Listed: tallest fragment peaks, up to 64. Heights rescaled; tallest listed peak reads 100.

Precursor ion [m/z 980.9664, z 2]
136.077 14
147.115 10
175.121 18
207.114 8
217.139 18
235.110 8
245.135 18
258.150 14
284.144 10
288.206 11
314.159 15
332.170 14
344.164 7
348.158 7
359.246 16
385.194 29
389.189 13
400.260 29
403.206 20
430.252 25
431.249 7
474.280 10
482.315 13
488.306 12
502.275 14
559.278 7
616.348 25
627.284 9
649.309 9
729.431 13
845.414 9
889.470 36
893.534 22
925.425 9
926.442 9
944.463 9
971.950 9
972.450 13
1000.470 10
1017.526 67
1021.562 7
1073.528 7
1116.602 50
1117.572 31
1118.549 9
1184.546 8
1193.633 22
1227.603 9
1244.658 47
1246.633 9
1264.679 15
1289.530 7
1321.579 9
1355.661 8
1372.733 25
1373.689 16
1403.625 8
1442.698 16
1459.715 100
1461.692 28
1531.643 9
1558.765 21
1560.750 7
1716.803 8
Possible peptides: no reliable match

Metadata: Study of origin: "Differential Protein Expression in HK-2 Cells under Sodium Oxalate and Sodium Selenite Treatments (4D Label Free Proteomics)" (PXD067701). The sample comes from Homo sapiens. Conditions of this sample: strain: HK-2; material: cells. The sample was digested using trypsin. Note that the data were acquired on Q Exactive with HCD fragmentation.